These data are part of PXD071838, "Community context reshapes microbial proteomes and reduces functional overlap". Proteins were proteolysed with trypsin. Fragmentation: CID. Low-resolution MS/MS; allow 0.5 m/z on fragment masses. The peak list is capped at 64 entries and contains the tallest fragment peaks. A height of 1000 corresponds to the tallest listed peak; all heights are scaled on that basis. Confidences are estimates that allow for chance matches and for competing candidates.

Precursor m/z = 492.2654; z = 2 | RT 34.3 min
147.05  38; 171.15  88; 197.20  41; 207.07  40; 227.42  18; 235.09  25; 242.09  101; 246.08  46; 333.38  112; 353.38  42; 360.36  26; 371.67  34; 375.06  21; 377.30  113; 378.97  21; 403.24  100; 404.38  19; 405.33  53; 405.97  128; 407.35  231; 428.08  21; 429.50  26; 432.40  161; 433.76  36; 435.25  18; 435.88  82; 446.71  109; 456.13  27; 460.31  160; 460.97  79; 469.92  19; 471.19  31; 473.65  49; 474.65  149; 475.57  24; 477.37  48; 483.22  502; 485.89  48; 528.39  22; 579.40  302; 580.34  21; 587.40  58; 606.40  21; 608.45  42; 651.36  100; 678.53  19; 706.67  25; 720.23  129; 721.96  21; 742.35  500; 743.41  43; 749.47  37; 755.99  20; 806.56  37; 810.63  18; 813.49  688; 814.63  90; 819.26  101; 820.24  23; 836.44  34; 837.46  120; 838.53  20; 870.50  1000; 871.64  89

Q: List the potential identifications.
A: IGAYM[+15.9949]VSVK
Match probability: 99%

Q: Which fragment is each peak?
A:
y1	147.05
y3	333.38
y4	432.40
y5	579.40
y6	742.35
y7	813.49
y7^2	407.35
y8	870.50
y8^2	435.88
b2	171.15
b3	242.09
b4	405.33
b6	651.36
b8	837.46
a4	377.30
precursor-H2O^2	483.22
y5+i	580.34
y6+i	743.41
y7+i	814.63
b8+i	838.53
y8+i	871.64

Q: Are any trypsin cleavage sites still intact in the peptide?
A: No site was missed.

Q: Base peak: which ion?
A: m/z 870.50: y8, the last 8 residues (GAYMVSVK), charge 1+.

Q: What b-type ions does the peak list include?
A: b2, b3, b4, b6 and b8.

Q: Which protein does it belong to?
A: Translation initiation factor IF-2 (infB, A0A1M6CDV7, Butyrivibrio fibrisolvens), residues 549 to 557.